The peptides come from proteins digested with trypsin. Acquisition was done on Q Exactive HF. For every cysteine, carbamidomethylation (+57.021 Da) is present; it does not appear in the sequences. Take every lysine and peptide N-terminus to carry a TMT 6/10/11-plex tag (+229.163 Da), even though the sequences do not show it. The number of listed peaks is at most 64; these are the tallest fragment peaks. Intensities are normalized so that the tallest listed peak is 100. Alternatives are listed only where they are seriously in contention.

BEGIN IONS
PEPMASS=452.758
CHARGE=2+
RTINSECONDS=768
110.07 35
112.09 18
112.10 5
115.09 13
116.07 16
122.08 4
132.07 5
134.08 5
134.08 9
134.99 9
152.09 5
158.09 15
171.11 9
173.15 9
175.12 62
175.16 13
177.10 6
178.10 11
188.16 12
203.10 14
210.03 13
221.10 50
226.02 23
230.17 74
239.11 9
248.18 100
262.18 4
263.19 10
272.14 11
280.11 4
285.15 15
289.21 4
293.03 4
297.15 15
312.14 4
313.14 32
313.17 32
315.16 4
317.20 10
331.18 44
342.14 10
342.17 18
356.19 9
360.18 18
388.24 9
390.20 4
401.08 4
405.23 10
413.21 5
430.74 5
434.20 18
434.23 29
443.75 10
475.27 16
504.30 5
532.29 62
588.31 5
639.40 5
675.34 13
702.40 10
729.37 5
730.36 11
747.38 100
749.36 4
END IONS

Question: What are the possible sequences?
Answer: {"SASGPTR": 0.95}

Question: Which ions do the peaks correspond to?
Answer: y1 at 175.12, y6 at 588.31, b1 at 317.20, b2 at 388.24, b3 at 475.27, b4 at 532.29, y1-NH3 at 158.09, y3-NH3 at 356.19, y4-NH3 at 413.21, a1 at 289.21, a4 at 504.30, p-H2O++ at 443.75, Imm-R-NH3 at 112.09, cleaved tag at 230.17

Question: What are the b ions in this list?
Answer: b1, b2, b3 and b4.

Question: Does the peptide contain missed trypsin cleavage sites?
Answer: None.